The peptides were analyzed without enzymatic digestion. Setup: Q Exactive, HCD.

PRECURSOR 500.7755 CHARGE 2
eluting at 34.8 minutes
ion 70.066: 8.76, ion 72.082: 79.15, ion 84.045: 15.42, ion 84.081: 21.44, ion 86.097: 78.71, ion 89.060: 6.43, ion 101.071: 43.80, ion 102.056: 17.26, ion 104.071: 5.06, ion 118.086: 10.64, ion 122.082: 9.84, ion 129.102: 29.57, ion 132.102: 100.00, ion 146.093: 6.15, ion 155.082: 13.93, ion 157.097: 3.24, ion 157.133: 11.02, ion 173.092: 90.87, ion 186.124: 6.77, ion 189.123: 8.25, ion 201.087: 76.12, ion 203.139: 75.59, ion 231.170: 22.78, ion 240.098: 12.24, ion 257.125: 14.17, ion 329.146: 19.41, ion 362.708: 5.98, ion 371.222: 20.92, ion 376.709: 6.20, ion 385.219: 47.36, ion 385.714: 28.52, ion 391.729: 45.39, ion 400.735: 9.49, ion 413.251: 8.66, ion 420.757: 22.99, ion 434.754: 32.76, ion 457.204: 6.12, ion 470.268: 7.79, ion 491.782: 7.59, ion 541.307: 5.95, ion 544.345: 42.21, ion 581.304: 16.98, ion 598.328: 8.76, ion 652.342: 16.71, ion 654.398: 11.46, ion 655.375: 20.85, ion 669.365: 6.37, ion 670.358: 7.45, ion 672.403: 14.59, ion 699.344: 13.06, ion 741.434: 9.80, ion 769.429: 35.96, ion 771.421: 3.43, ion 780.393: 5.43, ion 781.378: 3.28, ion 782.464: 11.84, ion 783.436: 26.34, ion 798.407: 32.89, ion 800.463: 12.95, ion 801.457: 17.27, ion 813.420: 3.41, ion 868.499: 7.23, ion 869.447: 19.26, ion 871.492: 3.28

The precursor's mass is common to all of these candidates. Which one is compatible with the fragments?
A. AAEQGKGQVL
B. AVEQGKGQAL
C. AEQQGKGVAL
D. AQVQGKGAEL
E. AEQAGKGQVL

Best fit: C
Matched b and y ions stand at 5 for A, 5 for B, 12 for C, 4 for D and 10 for E.

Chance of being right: 99%
Explained peaks: 72.082 V immonium; 84.045 E-H2O immonium; 84.081 K-NH3 immonium; 86.097 L/I immonium; 101.071 Q immonium; 102.056 E immonium; 129.102 internal-GV-CO; 132.102 y1; 157.097 internal-GV; 173.092 a2; 186.124 internal-GK; 201.087 b2; 203.139 y2; 257.125 internal-QQ; 329.146 b3; 400.735 y8²⁺; 457.204 b4; 544.345 y6; 655.375 y7-NH3; 672.403 y7; 699.344 b7; 780.393 b8-H2O; 781.378 b8-NH3; 783.436 y8-NH3; 798.407 b8; 800.463 y8; 869.447 b9